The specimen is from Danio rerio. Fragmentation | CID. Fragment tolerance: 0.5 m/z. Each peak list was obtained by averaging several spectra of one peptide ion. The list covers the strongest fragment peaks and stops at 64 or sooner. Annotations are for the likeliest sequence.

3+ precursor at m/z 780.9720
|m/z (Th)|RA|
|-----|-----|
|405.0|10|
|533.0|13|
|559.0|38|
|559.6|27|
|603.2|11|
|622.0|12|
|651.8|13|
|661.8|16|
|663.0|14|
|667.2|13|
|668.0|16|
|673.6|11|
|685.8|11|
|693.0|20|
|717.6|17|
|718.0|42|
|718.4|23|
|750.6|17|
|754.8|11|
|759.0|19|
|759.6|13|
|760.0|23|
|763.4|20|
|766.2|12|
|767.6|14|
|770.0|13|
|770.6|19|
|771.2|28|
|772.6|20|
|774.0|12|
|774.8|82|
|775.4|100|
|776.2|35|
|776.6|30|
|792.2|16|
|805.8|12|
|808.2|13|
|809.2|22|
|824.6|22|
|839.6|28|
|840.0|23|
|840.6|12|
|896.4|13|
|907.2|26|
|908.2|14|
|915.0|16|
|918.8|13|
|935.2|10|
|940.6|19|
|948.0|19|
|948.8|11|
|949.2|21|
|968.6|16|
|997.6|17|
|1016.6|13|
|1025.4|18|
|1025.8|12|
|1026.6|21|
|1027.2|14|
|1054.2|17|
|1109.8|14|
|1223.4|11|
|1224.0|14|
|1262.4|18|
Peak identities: y7 at 792.2 | y10(2+) at 559.0 | y14(2+) at 760.0 | y15(2+) at 840.0 | b13(2+) at 718.0 | b18(2+) at 1025.8
Plausible peptides:
1. DNDTGC(cam)C(cam)GDNDPIDVC(cam)EIGSK (confident)
Mods: carbamidomethylation on C6, carbamidomethylation on C7 and carbamidomethylation on C16; Elemental formula: C89H141N27O41S3; Monoisotopic mass: 2339.8940 Da; Intensity explained: 12%; Bond coverage: 6 of 20; Stretches of unproven order: D1-C6, G8-D11, P12-I13, V15-I18, G19-K21